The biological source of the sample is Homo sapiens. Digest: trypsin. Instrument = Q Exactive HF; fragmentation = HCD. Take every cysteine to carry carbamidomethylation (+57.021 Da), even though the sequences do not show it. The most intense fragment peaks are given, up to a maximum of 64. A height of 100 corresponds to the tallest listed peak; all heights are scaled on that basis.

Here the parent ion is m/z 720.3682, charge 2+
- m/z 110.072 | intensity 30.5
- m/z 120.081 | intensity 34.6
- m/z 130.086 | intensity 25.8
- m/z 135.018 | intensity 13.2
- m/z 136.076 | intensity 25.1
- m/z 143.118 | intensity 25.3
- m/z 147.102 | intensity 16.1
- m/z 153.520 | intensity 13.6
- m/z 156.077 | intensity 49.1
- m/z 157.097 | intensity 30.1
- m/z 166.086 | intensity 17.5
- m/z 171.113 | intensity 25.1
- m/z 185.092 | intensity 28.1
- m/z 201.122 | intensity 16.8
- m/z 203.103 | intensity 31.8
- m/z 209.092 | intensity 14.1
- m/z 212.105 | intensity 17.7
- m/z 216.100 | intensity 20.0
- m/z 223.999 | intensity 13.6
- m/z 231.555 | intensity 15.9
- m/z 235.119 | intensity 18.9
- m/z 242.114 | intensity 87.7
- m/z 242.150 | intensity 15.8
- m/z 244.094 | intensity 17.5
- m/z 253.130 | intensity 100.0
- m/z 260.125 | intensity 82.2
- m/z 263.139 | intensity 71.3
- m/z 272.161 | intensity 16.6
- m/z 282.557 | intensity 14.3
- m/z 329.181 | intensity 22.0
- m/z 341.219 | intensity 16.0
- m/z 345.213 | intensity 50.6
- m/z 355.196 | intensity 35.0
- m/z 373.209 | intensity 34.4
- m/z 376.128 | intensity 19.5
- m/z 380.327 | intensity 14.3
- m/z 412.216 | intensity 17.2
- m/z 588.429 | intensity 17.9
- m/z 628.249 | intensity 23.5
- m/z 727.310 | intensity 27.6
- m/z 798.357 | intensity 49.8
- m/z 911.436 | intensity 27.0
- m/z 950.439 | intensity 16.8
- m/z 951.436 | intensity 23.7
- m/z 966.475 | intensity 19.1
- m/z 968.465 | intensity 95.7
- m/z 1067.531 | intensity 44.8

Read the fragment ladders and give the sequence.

At charge 2+, a precursor m/z of 720.3682 gives a neutral mass of 1438.722 Da.

We read the y series from the C-terminus, starting from water plus a proton (19.018):
y1 156.077: +137.059 = H
y2 253.130: +97.053 = P
y ion 628.249: +375.119 = an unread stretch
y ion 798.357: +170.108 = a gap consistent with A + V, or G + L/I
y ion 911.436: +113.079 = L/I
y ion 968.465: +57.029 = G
y ion 1067.531: +99.066 = V
Last y -> MH+ (whole peptide): 372.20 = an unread stretch

b series (read from the N-terminus; start 1.007, a proton):
b2 203.103: +202.096 = a gap consistent with A + M, or T + T
b3 260.125: +57.022 = G
b4 373.209: +113.084 = L/I

Result: [gap 202.096]GLVGL[gap 170.108][gap 375.119]PH, incomplete where a mass is shown. L stands for leucine or isoleucine, which have the same mass.

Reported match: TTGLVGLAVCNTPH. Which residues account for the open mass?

202.096 Da is TT, whose residues add up to 202.095.
170.108 Da is AV, whose residues add up to 170.106.
375.119 Da is C(+57.02)NT, whose residues add up to 375.121.
The whole peptide comes to 1438.724 Da, against 1438.722 measured.

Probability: 0.99
Marked peaks: 253.130 -> y2, 968.465 -> y9, 242.114 -> b3-H2O, 260.125 -> b3, 345.213 -> a4, 798.357 -> y7, 156.077 -> y1, 1067.531 -> y10, 355.196 -> b4-H2O, 373.209 -> b4, 203.103 -> b2, 110.072 -> immonium H, 157.097 -> internal VG, 185.092 -> b2-H2O, 911.436 -> y8, 143.118 -> internal GL-CO, 171.113 -> internal GL, 951.436 -> y9-NH3, 628.249 -> y5, 216.100 -> internal NT, 376.128 -> internal CNT, 235.119 -> y2-H2O, 272.161 -> internal TGL, 341.219 -> internal VGLA, 242.150 -> internal GLA